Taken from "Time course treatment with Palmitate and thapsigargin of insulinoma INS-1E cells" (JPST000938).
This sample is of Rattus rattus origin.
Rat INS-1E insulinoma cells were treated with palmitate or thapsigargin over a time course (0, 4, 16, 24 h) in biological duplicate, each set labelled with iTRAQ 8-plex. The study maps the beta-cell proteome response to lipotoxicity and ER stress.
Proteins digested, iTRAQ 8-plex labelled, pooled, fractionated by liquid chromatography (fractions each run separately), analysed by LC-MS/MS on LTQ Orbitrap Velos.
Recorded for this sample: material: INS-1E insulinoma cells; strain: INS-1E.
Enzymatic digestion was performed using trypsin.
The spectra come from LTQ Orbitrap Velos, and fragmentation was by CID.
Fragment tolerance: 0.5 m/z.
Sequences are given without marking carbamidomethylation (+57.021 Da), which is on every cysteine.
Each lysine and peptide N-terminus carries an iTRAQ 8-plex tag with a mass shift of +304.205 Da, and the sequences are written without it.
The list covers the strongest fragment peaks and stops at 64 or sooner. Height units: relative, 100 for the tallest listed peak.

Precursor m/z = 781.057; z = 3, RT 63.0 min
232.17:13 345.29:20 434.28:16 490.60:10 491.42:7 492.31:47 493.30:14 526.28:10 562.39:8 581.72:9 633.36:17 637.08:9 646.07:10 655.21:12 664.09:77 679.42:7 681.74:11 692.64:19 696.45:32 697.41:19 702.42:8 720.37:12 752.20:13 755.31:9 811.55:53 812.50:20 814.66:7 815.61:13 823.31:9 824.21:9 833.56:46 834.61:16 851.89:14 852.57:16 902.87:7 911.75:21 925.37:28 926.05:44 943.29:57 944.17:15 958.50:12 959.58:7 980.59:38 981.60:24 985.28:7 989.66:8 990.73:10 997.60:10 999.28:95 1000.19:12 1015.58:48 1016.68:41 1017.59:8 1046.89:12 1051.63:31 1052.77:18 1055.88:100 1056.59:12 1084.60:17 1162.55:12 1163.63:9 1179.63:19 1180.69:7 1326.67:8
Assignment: EQASLFAQM[Oxidation]GFDGFFLGR
Probability correct: 0.99
Modified residues: oxidation on M9; Intensity explained: 69%; Bonds covered: 15 of 17; Source protein: Alpha-mannosidase (Man2b1, F7FG85); Measured neutral mass: 2340.149 Da
Annotated peaks:
- 232.17: y2 +GR
- 345.29: y3 +L
- 492.31: y4 +F
- 696.45: y6 +GF
- 958.50: y8 +FD
- 1015.58: y9 +G
- 1162.55: y10 +M[Oxidation]
- 581.72: y10++
- 646.07: y11++ +Q
- 681.74: y12++ +A
- 755.31: y13++ +F
- 434.28: b1 +E
- 562.39: b2 +Q
- 633.36: b3 +A
- 720.37: b4 +S
- 833.56: b5 +L
- 980.59: b6 +F
- 1051.63: b7 +A
- 1179.63: b8 +Q
- 1326.67: b9 +M[Oxidation]
- 664.09: b9++
- 692.64: b10++ +G
- 823.31: b12++ +FD
- 851.89: b13++ +G
- 925.37: b14++ +F
- 999.28: b15++ +F
- 1055.88: b16++ +L
- 679.42: y6-NH3
- 702.42: b4-H2O
- 814.66: b12-H2O++
- 811.55: y7 or y14++
- 493.30: y4 M+1
- 834.61: b5 M+1
- 959.58: y8 M+1
- 981.60: b6 M+1
- 1052.77: b7 M+1
- 1163.63: y10 M+1
- 1180.69: b8 M+1